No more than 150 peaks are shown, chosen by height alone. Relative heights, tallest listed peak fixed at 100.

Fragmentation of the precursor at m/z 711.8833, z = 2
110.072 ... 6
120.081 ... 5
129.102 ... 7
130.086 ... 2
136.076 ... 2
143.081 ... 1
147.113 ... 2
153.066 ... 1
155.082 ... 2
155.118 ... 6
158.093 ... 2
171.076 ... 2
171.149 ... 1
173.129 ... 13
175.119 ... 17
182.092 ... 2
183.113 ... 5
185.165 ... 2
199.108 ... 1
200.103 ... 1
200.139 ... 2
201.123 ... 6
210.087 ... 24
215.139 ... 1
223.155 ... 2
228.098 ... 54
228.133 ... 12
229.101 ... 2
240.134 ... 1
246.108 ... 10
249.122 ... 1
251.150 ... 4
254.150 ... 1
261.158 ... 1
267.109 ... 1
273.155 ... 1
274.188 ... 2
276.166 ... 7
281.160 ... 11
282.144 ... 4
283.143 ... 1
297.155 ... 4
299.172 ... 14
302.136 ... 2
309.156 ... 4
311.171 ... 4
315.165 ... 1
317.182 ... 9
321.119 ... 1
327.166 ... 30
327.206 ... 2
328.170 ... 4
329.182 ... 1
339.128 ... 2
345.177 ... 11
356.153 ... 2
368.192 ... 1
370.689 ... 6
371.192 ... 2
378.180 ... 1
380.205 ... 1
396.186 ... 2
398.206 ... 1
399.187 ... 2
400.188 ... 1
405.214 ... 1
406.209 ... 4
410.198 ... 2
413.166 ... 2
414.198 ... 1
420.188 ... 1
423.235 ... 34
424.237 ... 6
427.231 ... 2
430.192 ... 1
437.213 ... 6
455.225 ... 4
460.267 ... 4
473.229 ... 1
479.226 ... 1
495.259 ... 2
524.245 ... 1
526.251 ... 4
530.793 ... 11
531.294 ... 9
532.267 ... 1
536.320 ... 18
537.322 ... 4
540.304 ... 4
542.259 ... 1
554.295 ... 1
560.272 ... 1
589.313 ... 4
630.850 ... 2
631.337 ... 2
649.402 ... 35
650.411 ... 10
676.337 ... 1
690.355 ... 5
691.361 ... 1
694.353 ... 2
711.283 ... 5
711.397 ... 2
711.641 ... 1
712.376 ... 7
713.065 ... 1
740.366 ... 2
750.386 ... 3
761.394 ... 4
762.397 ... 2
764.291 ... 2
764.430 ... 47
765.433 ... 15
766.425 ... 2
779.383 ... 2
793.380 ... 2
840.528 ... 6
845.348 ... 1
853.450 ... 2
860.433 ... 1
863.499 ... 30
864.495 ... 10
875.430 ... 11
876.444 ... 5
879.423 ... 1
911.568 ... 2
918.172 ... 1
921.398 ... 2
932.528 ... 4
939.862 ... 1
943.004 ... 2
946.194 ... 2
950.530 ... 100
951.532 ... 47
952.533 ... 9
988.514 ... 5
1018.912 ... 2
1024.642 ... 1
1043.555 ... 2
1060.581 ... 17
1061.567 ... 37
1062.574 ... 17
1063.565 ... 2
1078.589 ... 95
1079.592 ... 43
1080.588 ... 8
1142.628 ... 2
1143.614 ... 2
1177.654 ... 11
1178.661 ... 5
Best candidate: GSTVQSVDLIFTR
Certainty: almost certain
Monoisotopic mass: 1421.7514 Da
Mass error: +0.4 ppm
From protein: RWD domain-containing protein 2B (RWDD2B, P57060)
Observed mass: 1421.752 Da
Order not fixed by the main ion series: G1-T3
Identified fragments:
* 120.081 = F immonium
* 158.093 = y1-NH3
* 173.129 = internal TV-CO
* 175.119 = y1
* 183.113 = internal TV-H2O
* 200.139 = internal VQ-CO
* 201.123 = internal TV
* 228.098 = b3-H2O
* 228.133 = internal VQ
* 229.101 = b3-H2O isotope
* 246.108 = b3
* 249.122 = internal FT
* 261.158 = internal IF
* 276.166 = y2
* 297.155 = internal VQS-H2O
* 302.136 = internal SVD
* 311.171 = internal TVQ-H2O
* 315.165 = internal VQS
* 317.182 = a4
* 327.166 = b4-H2O
* 328.170 = b4-H2O isotope
* 329.182 = internal TVQ
* 345.177 = b4
* 406.209 = y3-NH3
* 423.235 = y3
* 424.237 = y3 isotope
* 430.192 = internal QSVD
* 455.225 = b5-H2O
* 530.793 = y9-H2O^2+
* 531.294 = y9-H2O^2+ isotope
* 536.320 = y4
* 537.322 = y4 isotope
* 542.259 = b6-H2O
* 560.272 = b6
* 630.850 = y11-H2O^2+
* 631.337 = y11-NH3^2+
* 649.402 = y5
* 650.411 = y5 isotope
* 764.430 = y6
* 765.433 = y6 isotope
* 863.499 = y7
* 864.495 = y7 isotope
* 932.528 = y8-H2O
* 950.530 = y8
* 951.532 = y8 isotope
* 952.533 = y8 2nd isotope
* 1060.581 = y9-H2O
* 1061.567 = y9-NH3
* 1062.574 = y9-NH3 isotope
* 1078.589 = y9
* 1079.592 = y9 isotope
* 1080.588 = y9 2nd isotope
* 1177.654 = y10
* 1178.661 = y10 isotope

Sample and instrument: Species: Homo sapiens. Peptide fragmentation: HCD.